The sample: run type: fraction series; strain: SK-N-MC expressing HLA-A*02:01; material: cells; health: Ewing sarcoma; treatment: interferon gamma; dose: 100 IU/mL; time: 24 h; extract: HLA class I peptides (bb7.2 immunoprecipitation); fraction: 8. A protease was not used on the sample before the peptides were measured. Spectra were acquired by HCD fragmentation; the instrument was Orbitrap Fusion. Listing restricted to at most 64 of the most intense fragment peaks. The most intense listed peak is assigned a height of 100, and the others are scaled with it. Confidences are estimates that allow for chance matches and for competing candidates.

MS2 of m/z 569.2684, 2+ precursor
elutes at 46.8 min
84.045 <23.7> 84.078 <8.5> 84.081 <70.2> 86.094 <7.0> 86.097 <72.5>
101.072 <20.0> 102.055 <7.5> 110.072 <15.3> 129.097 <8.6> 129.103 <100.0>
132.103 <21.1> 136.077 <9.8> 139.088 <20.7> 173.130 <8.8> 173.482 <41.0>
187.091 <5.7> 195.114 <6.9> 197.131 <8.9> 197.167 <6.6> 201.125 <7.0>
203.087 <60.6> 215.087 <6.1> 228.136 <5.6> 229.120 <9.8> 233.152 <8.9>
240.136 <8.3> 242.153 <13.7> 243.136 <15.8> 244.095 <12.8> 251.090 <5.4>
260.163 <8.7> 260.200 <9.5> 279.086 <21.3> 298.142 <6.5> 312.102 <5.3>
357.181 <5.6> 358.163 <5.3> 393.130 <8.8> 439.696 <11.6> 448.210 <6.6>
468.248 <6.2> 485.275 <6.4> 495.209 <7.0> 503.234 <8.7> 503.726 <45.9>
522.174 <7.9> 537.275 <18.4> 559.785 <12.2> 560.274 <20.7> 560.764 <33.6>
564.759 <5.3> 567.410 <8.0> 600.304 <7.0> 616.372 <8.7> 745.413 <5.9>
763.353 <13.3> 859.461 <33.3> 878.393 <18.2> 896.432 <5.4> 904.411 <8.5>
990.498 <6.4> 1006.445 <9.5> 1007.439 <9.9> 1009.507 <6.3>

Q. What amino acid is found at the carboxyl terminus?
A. Leucine or isoleucine, symbol L/I.

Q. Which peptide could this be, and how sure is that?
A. M(ox)MNEKLDQL
Match confidence: 0.90
Runners-up: MM(ox)NEKLDQL 0.10

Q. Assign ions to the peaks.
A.
- 84.045: E-H2O immonium
- 84.081: K-NH3 immonium
- 86.097: L/I immonium
- 101.072: Q immonium
- 102.055: E immonium
- 132.103: y1
- 215.087: b2-CH4SO
- 242.153: y2-H2O
- 243.136: y2-NH3
- 251.090: a2
- 260.163: y2
- 279.086: b2
- 357.181: y3-H2O
- 358.163: y3-NH3
- 393.130: b3
- 439.696: b7++
- 485.275: int(NEKL)
- 495.209: b8-NH3++
- 503.234: int(MNEK)
- 503.726: b8++
- 522.174: b4
- 537.275: precursor-CH4SO++
- 560.274: precursor-H2O++
- 560.764: precursor-NH3++
- 616.372: y5
- 745.413: y6
- 763.353: b6
- 859.461: y7
- 990.498: y8
- 1006.445: b8